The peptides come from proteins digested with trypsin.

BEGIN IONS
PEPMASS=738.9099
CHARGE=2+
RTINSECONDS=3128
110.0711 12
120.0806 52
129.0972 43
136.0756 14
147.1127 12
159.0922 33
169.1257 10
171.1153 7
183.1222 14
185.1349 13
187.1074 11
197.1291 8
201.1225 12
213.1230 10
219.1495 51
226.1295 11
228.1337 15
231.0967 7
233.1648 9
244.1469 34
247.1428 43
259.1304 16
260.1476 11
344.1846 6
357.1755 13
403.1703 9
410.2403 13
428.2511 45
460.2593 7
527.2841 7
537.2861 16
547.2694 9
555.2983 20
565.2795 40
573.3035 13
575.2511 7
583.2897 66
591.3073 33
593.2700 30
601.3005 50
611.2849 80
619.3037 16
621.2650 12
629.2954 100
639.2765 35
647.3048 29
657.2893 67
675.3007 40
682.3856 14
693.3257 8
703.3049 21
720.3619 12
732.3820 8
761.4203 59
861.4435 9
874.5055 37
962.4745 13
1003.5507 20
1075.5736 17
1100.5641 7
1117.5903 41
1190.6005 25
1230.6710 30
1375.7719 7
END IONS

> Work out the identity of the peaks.
147.1127 y1, 428.2511 y4, 591.3073 y5, 761.4203 y7, 874.5055 y8, 1003.5507 y9, 1117.5903 y10, 1230.6710 y11, 247.1428 b2, 410.2403 y4-H2O, 573.3035 y5-H2O, 344.1846 y6-NH3^2, 1100.5641 y10-NH3, 219.1495 a2, 357.1755 internal-LNE, 120.0806 imm(F), 136.0756 imm(Y)

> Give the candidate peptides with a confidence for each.
VFLNELGIYPSPK (very strong, 99%)

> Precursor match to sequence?
We calculate m/z 738.9085, so the error is +1.9 ppm.